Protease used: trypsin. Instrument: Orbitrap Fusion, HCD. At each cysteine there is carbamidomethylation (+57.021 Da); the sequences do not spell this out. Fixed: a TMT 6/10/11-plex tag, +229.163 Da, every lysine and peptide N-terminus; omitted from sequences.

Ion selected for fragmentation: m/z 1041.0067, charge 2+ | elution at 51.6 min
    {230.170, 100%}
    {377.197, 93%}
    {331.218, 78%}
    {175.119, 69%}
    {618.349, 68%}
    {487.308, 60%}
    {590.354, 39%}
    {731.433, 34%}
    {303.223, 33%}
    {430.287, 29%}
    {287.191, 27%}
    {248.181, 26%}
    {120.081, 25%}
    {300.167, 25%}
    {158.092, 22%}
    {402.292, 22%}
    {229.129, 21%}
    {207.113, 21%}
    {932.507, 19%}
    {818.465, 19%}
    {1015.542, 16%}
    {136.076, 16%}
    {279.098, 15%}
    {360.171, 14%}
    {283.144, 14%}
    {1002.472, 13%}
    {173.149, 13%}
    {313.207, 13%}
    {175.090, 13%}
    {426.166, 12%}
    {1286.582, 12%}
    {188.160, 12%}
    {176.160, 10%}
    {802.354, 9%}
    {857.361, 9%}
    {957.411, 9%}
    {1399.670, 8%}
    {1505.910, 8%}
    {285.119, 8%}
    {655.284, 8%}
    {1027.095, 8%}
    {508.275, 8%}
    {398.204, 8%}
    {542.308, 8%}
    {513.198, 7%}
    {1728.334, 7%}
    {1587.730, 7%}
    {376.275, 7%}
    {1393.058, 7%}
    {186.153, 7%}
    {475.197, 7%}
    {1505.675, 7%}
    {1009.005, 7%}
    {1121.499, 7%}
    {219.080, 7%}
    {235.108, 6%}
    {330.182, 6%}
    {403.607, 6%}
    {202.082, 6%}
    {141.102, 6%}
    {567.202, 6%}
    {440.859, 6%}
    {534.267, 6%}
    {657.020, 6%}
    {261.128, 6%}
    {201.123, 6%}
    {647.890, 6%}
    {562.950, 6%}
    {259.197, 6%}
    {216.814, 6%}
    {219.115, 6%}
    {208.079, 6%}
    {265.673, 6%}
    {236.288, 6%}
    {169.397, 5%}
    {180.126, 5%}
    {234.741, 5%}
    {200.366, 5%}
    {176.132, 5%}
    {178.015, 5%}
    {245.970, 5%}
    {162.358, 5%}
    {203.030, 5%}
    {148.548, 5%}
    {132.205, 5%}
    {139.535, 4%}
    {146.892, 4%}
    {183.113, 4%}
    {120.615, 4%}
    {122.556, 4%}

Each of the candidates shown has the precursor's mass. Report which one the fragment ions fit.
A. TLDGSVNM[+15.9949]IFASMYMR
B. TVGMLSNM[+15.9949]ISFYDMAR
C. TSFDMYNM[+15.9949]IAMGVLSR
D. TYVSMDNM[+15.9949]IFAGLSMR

B, that is, TVGMLSNM[+15.9949]ISFYDMAR. Matching b and y ions: 2 for A, 12 for B, 2 for C and 3 for D.

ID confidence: very high, 99%
Peaks accounted for: 120.081 [imm F] | 136.076 [imm Y] | 158.092 [y1-NH3] | 175.119 [y1] | 183.113 [internal-LS-H2O] | 201.123 [internal-LS] | 202.082 [internal-SN] | 207.113 [internal-SF-CO] | 229.129 [y2-NH3] | 230.170 [tag ion] | 235.108 [internal-SF] | 261.128 [internal-M[+15.9949]I] | 279.098 [internal-YD] | 303.223 [a1] | 331.218 [b1] | 360.171 [y3-NH3] | 377.197 [y3] | 402.292 [a2] | 426.166 [internal-FYD] | 430.287 [b2] | 475.197 [y4-NH3] | 487.308 [b3] | 513.198 [internal-SFYD] | 590.354 [a4] | 618.349 [b4] | 655.284 [y5] | 731.433 [b5] | 802.354 [y6] | 818.465 [b6] | 932.507 [b7] | 1002.472 [y8] | 1009.005 [precursor-CH4SO^2] | 1015.542 [b8-CH4SO] | 1286.582 [y11-CH4SO] | 1399.670 [y12-CH4SO] | 1587.730 [y14-CH4SO]